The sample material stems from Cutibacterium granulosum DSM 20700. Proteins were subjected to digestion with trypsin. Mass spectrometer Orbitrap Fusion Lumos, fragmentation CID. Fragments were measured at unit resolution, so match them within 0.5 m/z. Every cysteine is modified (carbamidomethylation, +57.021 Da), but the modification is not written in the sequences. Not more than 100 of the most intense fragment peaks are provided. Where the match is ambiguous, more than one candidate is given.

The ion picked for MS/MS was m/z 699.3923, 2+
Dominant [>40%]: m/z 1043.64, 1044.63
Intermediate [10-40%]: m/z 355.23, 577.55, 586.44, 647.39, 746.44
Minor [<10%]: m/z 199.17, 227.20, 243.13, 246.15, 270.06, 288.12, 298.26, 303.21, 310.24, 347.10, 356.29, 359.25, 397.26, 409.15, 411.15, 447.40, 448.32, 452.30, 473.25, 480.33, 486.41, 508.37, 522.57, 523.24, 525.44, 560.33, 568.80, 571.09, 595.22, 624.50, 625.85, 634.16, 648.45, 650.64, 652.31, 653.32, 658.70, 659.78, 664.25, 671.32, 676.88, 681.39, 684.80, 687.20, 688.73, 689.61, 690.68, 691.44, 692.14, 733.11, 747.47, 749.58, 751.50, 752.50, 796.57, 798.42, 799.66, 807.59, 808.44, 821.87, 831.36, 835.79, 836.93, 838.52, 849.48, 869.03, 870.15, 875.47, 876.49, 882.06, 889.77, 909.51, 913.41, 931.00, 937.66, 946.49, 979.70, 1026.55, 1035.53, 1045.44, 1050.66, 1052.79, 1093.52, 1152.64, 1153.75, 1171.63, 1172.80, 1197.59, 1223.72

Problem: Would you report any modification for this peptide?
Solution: Modifications to report: none.

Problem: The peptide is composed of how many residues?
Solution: Peptide length = 13 residues.

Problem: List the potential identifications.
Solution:
1. LIQPAEVSSNLAR, very high, 99%

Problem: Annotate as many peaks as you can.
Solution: 199.17 [a2]; 227.20 [b2]; 246.15 [y2]; 355.23 [b3]; 356.29 [b3+i]; 359.25 [y3]; 473.25 [y4]; 523.24 [b5]; 560.33 [y5]; 577.55 [y11-H2O^2]; 586.44 [y11^2]; 647.39 [y6]; 648.45 [y6+i]; 652.31 [b6]; 653.32 [b6+i]; 746.44 [y7]; 747.47 [y7+i]; 751.50 [b7]; 752.50 [b7+i]; 838.52 [b8]; 875.47 [y8]; 876.49 [y8+i]; 946.49 [y9]; 1043.64 [y10]; 1044.63 [y10+i]; 1171.63 [y11]; 1172.80 [y11+i]

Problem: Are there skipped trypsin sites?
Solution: None.